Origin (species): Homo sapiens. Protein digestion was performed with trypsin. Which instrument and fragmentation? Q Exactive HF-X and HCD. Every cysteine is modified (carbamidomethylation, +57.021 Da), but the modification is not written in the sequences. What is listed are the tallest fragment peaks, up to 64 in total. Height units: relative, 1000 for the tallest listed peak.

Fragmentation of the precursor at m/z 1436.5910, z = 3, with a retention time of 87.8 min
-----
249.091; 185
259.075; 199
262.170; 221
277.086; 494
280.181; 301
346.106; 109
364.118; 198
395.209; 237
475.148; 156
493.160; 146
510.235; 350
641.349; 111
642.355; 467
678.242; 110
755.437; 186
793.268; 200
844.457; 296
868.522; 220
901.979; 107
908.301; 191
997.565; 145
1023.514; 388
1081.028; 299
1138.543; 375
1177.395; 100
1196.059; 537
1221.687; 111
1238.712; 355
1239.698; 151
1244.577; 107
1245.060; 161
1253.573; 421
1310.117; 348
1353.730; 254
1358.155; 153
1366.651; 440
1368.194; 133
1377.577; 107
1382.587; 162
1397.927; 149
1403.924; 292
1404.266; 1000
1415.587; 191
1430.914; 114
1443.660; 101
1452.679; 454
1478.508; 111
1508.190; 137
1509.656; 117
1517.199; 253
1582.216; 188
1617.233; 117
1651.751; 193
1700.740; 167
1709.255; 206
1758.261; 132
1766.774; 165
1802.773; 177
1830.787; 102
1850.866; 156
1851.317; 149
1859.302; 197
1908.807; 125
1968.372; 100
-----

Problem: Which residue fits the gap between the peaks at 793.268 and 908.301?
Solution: The two peaks differ by 115.033; this matches aspartate (D), residue mass 115.027.

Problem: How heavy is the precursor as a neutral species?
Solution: Computed: 4306.751 Da. Method: (m/z − 1.00728) × 3.

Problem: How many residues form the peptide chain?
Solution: Peptide length = 38 residues.

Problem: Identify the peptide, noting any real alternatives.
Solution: M(ox)ESEGGADDS(ph)AEEGDLLDDDDNEDR(+6)GDDQLELIK(+4)DDEK(+4)
ID confidence: 0.99

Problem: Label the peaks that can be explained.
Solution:
* 249.09 = a2
* 259.08 = b2-H2O
* 262.17 = y2-H2O
* 277.09 = b2
* 280.18 = y2
* 346.11 = b3-H2O
* 364.12 = b3
* 395.21 = y3
* 475.15 = b4-H2O
* 493.16 = b4
* 510.24 = y4
* 642.36 = y5
* 678.24 = b7
* 755.44 = y6
* 793.27 = b8
* 844.46 = y14++
* 868.52 = y7
* 901.98 = y15++
* 908.30 = b9
* 997.57 = y8
* 1023.51 = y17++
* 1081.03 = y18++
* 1138.54 = y19++
* 1177.40 = b12-H3PO4
* 1196.06 = y20++
* 1221.69 = y10-NH3
* 1238.71 = y10
* 1244.58 = y21-H2O++
* 1245.06 = y21-NH3++
* 1253.57 = y21++
* 1310.12 = y22++
* 1353.73 = y11
* 1366.65 = y23++
* 1403.92 = prec-H3PO4+++
* 1404.27 = prec-H3PO4+++ M+1
* 1430.91 = prec-NH3+++
* 1443.66 = y25-H2O++
* 1452.68 = y25++
* 1508.19 = y26-H2O++
* 1517.20 = y26++
* 1617.23 = y28++
* 1651.75 = y29-H3PO4++
* 1700.74 = y29++
* 1709.26 = y30-H3PO4++
* 1758.26 = y30++
* 1766.77 = y31-H3PO4++
* 1859.30 = y34-H3PO4++

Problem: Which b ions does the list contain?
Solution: b2, b3, b4, b7, b8 and b9.

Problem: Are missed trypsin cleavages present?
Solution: No.

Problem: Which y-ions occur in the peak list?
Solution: y2, y3, y4, y5, y6, y7, y8, y10, y11, y14, y15, y17, y18, y19, y20, y21, y22, y23, y25, y26, y28, y29 and y30.